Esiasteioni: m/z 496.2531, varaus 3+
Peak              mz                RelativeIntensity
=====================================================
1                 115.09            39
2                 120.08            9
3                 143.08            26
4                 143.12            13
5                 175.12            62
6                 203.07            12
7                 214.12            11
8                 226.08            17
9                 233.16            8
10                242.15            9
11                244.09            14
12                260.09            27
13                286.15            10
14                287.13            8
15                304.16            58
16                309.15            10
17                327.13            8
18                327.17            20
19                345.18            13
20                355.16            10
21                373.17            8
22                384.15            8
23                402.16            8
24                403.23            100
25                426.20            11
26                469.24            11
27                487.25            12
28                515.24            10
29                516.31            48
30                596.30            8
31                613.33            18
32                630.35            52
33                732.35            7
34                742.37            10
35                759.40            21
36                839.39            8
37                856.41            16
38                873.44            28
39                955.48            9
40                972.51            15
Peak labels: 175.12 y1 +R; 304.16 y2 +E; 403.23 y3 +V; 516.31 y4 +L; 630.35 y5 +N; 759.40 y6 +E; 873.44 y7 +N; 972.51 y8 +V; 143.08 b2 +AA; 402.16 b5 +SDG; 515.24 b6 +I; 287.13 y2-NH3; 613.33 y5-NH3; 742.37 y6-NH3; 856.41 y7-NH3; 955.48 y8-NH3; 327.13 b4-H2O; 384.15 b5-H2O; 596.30 b7-H2O; 839.39 b9-H2O; 115.09 a2; 487.25 a6; 203.07 SD internal; 214.12 VN internal; 226.08 NE-H2O internal; 244.09 NE internal; 260.09 SDG internal; 373.17 SDGI internal
Proposed sequence: AASDGIVNENLVER (prob. 0.99)
Mods: none
Theoretical neutral mass: 1485.7423 Da
Intensity explained: 84%
Stretches of unproven order: S3-G5

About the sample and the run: The sample originates from Homo sapiens. Fragmentation used: HCD.